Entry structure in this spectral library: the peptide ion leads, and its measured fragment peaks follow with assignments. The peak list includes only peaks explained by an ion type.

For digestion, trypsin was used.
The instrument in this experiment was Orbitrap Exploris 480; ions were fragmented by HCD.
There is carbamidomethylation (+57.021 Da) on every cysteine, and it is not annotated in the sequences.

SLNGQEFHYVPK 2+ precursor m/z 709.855
101.107 3 immonium K
110.071 3 immonium H
120.080 4 immonium F
129.102 19 y(1)-H2O
130.086 4 y(1)-NH3
136.075 4 immonium Y
147.113 16 y(1)
172.072 3 int. NG
173.128 61 a(2)
201.123 24 b(2)
226.154 13 y(2)-H2O
244.165 100 y(2)
300.129 4 int. NGQ
315.166 5 b(3)
343.234 11 y(3)
360.194 3 int. YVP
372.186 4 b(4)
400.195 3 int. HYV
506.297 12 y(4)
547.263 5 int. FHYV
552.777 6 y(9)^2
577.237 3 int. EFHY
601.285 8 y(10)-NH3^2
609.797 23 y(10)^2
643.356 8 y(5)
666.342 3 y(11)^2
700.856 5 p-H2O^2
701.344 11 p-NH3^2
790.424 10 y(6)
885.417 3 a(8)
913.417 11 b(8)
919.465 13 y(7)
1047.524 6 y(8)
1059.458 4 b(9)-NH3
1076.478 22 b(9)
1104.544 19 y(9)
1147.556 5 a(10)
1157.539 4 b(10)-H2O
1158.525 9 b(10)-NH3
1175.547 41 b(10)
1201.563 4 y(10)-NH3
1218.590 20 y(10)
Probability correct: 99%

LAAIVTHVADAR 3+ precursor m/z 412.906
110.071 13 immonium H
115.087 4 int. AA-CO
143.081 5 int. AA
143.118 10 int. VA-CO
157.133 95 a(2)
171.113 6 int. VA
173.128 6 int. VT-CO
175.119 12 y(1)
183.112 12 int. VT-H2O
185.128 79 b(2)
185.165 6 int. IV-CO
201.123 9 int. VT
213.159 4 int. IV
237.134 5 int. HV
239.114 6 int. TH
246.155 100 y(2)
256.166 24 b(3)
284.196 5 int. AIV
320.171 3 int. VTH-H2O
334.676 30 y(6)^2
338.181 8 int. VTH
361.184 5 y(3)
385.201 29 y(7)^2
423.199 5 int. HVAD
432.219 22 y(4)
434.734 27 y(8)^2
491.275 12 y(9)^2
526.794 24 y(10)^2
531.287 32 y(5)
562.314 17 y(11)^2
668.347 37 y(6)
769.394 56 y(7)
868.462 31 y(8)
981.553 4 y(9)
Probability correct: 99%

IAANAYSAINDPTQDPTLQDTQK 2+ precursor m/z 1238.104
185.128 8 b(2)
257.124 12 int. AAN
328.161 23 int. AANA
370.208 10 b(4)
376.219 13 y(3)
413.250 7 a(5)
424.219 9 b(5)-NH3
441.245 19 b(5)
576.314 6 a(6)
587.283 13 b(6)-NH3
602.280 7 y(5)-NH3
604.307 16 b(6)
619.303 28 y(5)
673.332 5 b(7)-H2O
674.315 13 b(7)-NH3
691.340 10 b(7)
732.388 14 y(6)
744.365 12 b(8)-H2O
745.353 19 b(8)-NH3
762.377 26 b(8)
858.436 11 b(9)-NH3
875.461 17 b(9)
912.473 6 y(8)-H2O
930.487 100 y(8)
989.502 7 b(10)
1045.515 34 y(9)
1087.507 7 b(11)-NH3
1104.529 19 b(11)
1156.548 6 y(10)-NH3
1173.570 8 y(10)
1229.590 8 p-NH3^2
1274.619 6 y(11)
1353.663 7 y(12)-H2O
1354.659 8 y(12)-H2O iso1
1371.675 95 y(12)
1486.701 26 y(13)
1583.717 7 y(14)-NH3
1600.746 53 y(14)
1713.834 22 y(15)
1784.868 14 y(16)
1871.881 20 y(17)
Probability correct: 99%

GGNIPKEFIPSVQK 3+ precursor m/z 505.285
102.055 18 immonium E
120.081 38 immonium F
129.102 41 y(1)-H2O
130.086 11 y(1)-NH3
147.113 26 y(1)
229.092 17 b(3)
258.143 12 y(2)-NH3
275.171 10 y(2)
279.666 53 y(5)^2
284.166 12 b(6)^2
374.241 9 y(3)
461.273 16 y(4)
558.323 100 y(5)
586.834 9 y(10)^2
696.370 15 b(7)
815.439 10 a(8)
843.435 62 b(8)
Probability correct: 99%